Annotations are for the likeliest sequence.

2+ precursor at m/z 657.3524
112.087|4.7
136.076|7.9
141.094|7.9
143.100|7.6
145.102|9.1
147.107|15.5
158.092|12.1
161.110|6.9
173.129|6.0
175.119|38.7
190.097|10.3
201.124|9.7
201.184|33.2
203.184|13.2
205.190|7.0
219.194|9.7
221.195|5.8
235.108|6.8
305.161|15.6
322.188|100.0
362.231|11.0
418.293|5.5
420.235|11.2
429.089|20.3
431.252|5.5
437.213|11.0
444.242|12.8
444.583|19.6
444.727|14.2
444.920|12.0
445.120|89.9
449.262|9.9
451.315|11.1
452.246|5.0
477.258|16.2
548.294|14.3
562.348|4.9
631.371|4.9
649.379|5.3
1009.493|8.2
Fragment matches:
175.119,y1+ +R
322.188,y2+ +F
437.213,y3+ +D
362.231,b1+ +[+304.2054]-G
449.262,b2+ +S
562.348,b3+ +L
649.379,b4+ +S
158.092,y1-NH3+
305.161,y2-NH3+
431.252,b2-H2O+
631.371,b4-H2O+
112.087,immonium R-NH3
First choice: [+304.2054]-GSLSLDDFR
Confidence: secure
PTMs: an iTRAQ 8-plex tag on the N-terminus; Molecular formula: C50[13C]7H92N15[15N]O19; Calculated mass: 1312.6930 Da; Precursor mass error: -2.1 ppm; Stretches of unproven order: L5-D6

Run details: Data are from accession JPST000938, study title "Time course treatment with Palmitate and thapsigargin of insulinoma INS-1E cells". The sample was sourced from Rattus rattus. The sample: material: INS-1E insulinoma cells; strain: INS-1E. The digest was prepared with trypsin. Run on LTQ Orbitrap Velos, fragmented with HCD.